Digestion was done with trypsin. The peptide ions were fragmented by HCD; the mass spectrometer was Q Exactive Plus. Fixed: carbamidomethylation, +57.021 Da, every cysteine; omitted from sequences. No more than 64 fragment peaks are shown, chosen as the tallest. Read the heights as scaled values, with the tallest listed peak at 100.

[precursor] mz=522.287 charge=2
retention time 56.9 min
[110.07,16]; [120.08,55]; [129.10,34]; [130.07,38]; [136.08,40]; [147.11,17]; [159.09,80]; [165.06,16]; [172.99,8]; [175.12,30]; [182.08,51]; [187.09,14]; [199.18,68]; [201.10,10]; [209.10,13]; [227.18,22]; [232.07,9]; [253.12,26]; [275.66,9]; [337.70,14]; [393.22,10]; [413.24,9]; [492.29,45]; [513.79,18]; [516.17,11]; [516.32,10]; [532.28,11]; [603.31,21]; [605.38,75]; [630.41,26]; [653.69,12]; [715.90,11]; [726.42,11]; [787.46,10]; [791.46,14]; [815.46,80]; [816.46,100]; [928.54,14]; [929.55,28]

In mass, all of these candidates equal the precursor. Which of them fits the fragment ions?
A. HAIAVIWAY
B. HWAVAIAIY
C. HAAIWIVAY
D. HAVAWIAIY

A, i.e. HAIAVIWAY. How many b and y ions match? 7 for A, 1 for B, 5 for C and 2 for D.

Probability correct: 99%
Fragment matches: {"imm. W": 159.09, "b6": 605.38, "y1": 182.08, "b5": 492.29, "imm. Y": 136.08, "y2": 253.12, "imm. H": 110.07, "b7": 791.46, "b2": 209.10, "b4": 393.22}